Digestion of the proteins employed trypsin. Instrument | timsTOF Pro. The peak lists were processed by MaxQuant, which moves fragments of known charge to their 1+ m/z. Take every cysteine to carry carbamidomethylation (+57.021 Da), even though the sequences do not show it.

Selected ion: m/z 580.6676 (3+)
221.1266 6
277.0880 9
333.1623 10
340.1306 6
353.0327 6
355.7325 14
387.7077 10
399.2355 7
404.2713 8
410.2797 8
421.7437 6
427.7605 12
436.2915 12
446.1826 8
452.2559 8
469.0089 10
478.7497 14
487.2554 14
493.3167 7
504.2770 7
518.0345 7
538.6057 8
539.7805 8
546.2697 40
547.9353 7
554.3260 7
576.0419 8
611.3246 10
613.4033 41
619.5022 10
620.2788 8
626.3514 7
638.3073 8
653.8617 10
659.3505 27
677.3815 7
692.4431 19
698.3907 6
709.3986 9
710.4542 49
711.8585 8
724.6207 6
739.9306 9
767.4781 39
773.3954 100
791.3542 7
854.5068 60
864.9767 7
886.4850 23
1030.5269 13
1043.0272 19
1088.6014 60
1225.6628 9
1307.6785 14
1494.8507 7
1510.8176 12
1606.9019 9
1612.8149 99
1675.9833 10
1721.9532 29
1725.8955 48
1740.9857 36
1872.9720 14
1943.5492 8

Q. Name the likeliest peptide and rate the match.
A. LREM[+15.9949]LNISGPPLKAGK (secure)

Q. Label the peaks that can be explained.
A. y7^2 at 355.7325 | b3 at 399.2355 | y9^2 at 427.7605 | int PPLK at 436.2915 | b8-NH3^2 at 478.7497 | b8^2 at 487.2554 | b4 at 546.2697 | y6 at 613.4033 | b5 at 659.3505 | b6-CH4SO at 709.3986 | y7 at 710.4542 | y8 at 767.4781 | b6 at 773.3954 | y9 at 854.5068 | b7 at 886.4850 | b9 at 1030.5269